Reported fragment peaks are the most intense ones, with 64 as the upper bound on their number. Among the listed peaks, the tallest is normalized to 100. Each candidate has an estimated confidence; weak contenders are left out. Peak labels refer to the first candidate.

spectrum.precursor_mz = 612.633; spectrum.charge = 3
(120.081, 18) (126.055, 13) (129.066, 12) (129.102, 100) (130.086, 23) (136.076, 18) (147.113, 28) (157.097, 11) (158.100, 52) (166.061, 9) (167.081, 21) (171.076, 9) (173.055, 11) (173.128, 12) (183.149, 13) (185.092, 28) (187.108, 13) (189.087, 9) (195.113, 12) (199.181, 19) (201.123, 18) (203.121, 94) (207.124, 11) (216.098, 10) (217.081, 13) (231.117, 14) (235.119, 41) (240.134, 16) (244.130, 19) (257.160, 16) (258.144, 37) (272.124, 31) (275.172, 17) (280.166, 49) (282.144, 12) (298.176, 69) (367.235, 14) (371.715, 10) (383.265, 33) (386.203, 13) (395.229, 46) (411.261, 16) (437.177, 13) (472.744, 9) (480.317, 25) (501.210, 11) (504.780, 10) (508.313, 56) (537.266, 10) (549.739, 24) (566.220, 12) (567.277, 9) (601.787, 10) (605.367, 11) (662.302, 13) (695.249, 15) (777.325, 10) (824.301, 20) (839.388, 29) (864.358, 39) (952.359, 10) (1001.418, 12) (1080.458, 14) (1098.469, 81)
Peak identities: 129.10 y1-H2O; 130.09 y1-NH3; 147.11 y1; 203.12 a2; 231.12 b2; 257.16 y2-H2O; 258.14 y2-NH3; 275.17 y2; 280.17 internal PSL-H2O; 282.14 internal PPS; 298.18 internal PSL; 386.20 y3-H2O; 395.23 internal PPSL; 411.26 internal PSLI; 437.18 internal PHSD; 501.21 y8²⁺; 508.31 internal PPSLI; 549.74 y9²⁺; 566.22 internal PHSDE; 605.37 internal PPSLIP; 662.30 y5; 777.33 y6; 864.36 y7; 1001.42 y8; 1080.46 y9-H2O; 1098.47 y9
Candidate: MVPPSLIPHSDEEEQK (prob. 99%)
PTMs: none; Chemical formula: C79H126N20O28S; Calculated mass: 1834.8771 Da; Intensity explained: 56%; Backbone bonds with an ion: 8 of 15; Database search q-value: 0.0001; Specificity: one end was not made by the enzyme; Order not fixed by the main ion series: M1-V2, P3-I7

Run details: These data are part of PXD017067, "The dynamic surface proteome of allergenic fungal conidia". Sample conditions: organism: Alternaria alternata; material: resting conidia. The proteins underwent trypsin digestion. Mass spectrometer: Q Exactive.